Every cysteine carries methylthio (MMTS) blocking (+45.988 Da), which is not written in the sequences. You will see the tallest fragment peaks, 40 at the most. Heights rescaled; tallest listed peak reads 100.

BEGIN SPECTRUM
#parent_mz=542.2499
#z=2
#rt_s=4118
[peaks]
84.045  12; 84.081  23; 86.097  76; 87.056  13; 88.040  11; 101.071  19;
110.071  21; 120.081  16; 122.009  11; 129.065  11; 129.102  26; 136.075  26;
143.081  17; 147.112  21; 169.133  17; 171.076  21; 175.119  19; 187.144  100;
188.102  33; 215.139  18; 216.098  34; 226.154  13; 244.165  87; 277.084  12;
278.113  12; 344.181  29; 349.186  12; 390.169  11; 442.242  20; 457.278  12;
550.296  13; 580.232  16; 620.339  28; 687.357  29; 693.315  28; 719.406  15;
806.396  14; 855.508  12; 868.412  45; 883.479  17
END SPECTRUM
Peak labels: [(244.165, "y2"), (868.412, "y8"), (216.098, "b2"), (188.102, "a2"), (620.339, "y6"), (136.075, "immonium Y"), (129.102, "y1-H2O"), (84.081, "immonium K-NH3"), (147.112, "y1"), (719.406, "y7"), (226.154, "y2-H2O"), (87.056, "a1"), (457.278, "y5"), (278.113, "int YGG")]
Top candidate: NTCVYGGVPK
Probability: 0.99
Also possible: none close
Modified residues: only the fixed ones
Precursor error: -3.4 ppm
Matched intensity: 40%
Bond coverage: 6 of 9
Source protein: ATP-dependent RNA helicase DBP2 (DBP2, P24783)
Location: 217-226
Order not shown by the fragments: N1-T2, G6-V8

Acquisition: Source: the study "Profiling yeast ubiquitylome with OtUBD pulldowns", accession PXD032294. The sample material stems from Saccharomyces cerevisiae. Sample details: material: whole cell lysate, affinity pulldown eluate; medium: YPD; time: mid-exponential phase. The proteins underwent trypsin digestion. Spectrometer: Q Exactive.